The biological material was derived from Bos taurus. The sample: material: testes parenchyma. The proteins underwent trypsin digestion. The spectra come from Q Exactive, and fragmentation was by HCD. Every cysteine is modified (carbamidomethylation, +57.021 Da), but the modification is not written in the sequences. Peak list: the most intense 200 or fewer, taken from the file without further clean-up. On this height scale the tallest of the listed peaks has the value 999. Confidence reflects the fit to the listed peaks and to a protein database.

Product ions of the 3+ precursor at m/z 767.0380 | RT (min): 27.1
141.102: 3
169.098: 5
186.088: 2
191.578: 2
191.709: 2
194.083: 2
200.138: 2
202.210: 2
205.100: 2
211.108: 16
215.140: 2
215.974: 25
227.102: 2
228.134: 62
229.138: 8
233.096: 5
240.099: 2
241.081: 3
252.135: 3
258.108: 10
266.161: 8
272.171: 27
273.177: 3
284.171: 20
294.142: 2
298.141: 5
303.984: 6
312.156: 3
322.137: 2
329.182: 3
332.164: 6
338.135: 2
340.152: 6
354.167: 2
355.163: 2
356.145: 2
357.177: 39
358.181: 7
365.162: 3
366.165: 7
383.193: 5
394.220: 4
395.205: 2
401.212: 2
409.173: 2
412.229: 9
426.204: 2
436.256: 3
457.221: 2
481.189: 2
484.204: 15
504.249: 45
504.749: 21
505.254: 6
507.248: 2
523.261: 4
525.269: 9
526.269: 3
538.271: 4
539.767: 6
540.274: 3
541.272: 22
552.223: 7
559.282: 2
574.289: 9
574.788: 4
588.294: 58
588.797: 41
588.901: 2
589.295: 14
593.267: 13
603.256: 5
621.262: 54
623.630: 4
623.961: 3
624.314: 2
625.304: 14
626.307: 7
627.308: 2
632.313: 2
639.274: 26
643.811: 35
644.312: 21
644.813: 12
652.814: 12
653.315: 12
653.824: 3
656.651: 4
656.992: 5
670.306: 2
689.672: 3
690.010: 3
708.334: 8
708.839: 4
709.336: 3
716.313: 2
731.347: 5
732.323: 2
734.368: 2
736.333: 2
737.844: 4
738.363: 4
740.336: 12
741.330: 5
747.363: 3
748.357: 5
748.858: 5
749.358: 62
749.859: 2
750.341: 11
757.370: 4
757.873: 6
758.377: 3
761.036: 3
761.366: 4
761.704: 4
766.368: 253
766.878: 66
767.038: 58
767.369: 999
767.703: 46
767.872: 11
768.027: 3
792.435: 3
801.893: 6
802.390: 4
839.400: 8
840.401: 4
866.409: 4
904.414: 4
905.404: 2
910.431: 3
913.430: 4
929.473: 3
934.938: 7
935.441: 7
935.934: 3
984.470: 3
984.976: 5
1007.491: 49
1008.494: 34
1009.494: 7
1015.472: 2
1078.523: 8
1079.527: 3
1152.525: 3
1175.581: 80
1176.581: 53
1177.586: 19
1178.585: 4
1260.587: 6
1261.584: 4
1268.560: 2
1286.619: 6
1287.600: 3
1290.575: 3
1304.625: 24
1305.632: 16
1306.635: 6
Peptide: TMVVHEKPDDLGRGGNEESTK
Est. probability: 0.90
Other contenders: none close
Modified residues: none
Molecular formula: C94H155N29O36S
Calculated mass: 2298.0910 Da
Intensity explained: 8%
Precursor neutral mass: 2298.092 Da
Assignments:
ion	m/z
y5	593.267
y6++	354.167
y11++	574.289
y14++	737.844
y15++	801.893
y16++	866.409
y17++	934.938
y18++	984.470
y18+++	656.651
y19+++	689.672
b2	233.096
b3	332.164
b10	1152.525
b11-H2O++	624.314
b12-H2O	1304.625
b12-H2O++	652.814
b12-NH3++	653.315
b13-NH3++	731.347
a2	205.100
precursor-H2O+++	761.036
precursor+++	767.038
y11++ isotope	574.788
y19+++ isotope	690.010
precursor-H2O+++ isotope	761.366
precursor-H2O+++ 2nd isotope	761.704
y15++ isotope	802.390
y17++ isotope	935.441
y18++ isotope	984.976
b12-H2O isotope	1305.632
b12-H2O 2nd isotope	1306.635